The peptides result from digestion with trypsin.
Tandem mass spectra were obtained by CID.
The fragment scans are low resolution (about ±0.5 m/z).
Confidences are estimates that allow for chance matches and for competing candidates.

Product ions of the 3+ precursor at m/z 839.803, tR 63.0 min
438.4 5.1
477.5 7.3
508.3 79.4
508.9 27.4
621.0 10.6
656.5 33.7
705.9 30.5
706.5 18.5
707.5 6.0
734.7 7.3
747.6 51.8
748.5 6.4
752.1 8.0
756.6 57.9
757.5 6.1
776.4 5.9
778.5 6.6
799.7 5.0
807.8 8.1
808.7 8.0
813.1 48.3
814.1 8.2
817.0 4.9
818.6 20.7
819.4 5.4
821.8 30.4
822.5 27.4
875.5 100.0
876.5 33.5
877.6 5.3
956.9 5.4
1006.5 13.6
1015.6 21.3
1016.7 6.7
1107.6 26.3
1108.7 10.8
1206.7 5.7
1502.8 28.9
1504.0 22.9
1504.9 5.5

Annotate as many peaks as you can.
y6++ 438.4
y2 477.5
b5++ 508.3
b7++ 621.0
b8++ 656.5
b9++ 705.9
b10-H2O++ 747.6
y12++ 752.1
b10++ 756.6
y5 778.5
b11-H2O++ 813.1
b11++ 821.8
y6 875.5
y6 isotope 876.5
y7 1006.5
b5 1015.6
b5 isotope 1016.7
y8 1107.6
y8 isotope 1108.7
y9 1206.7
y12 1502.8
y12 isotope 1504.0

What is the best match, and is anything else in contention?
1) (+229.16)-K(+229.16)QNADPQAVTMPATETK(+229.16), 99%

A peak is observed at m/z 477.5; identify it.
m/z 477.5 is y2: the last 2 residues (TK), charge 1+.

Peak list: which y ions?
y2, y5, y6, y7, y8, y9 and y12.

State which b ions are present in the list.
b5, b7, b8, b9, b10 and b11.

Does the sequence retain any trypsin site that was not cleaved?
Total missed: 1 (after K1).